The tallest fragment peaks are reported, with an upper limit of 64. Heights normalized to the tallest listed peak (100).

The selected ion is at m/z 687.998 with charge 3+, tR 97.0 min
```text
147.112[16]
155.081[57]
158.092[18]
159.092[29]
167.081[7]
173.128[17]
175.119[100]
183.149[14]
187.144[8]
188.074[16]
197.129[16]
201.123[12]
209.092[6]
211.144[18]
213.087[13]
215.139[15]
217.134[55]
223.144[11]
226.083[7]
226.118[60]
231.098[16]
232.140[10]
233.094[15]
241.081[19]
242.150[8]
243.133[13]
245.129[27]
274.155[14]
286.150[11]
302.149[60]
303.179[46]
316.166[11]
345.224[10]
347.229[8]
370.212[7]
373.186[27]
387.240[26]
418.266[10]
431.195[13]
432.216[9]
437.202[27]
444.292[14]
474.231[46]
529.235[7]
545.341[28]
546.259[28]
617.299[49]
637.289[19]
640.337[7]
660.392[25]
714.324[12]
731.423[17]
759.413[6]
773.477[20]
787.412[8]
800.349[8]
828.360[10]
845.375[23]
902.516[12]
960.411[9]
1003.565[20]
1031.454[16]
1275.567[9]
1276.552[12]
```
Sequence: GPFLPQFPFADNNANEQR [99%]
Mods: none
Fragment annotation: y1 (175.12), y2 (303.18), y3 (432.22), y4 (546.26), y5 (617.30), y7 (845.38), y8 (960.41), y9 (1031.45), y11 (1275.57), b2 (155.08), b3 (302.15), b6 (640.34), b7 (787.41), y1-NH3 (158.09), y2-NH3 (286.15), y4-NH3 (529.24), y6-NH3 (714.32), y7-NH3 (828.36), a3 (274.16), a7 (759.41), internal-PFA (316.17), internal-PQF (373.19), internal-PFAD (431.20)

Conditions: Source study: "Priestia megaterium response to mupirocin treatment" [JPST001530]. Species: Priestia megaterium NBRC 15308 = ATCC 14581. enzyme=trypsin. Instrument = Q Exactive.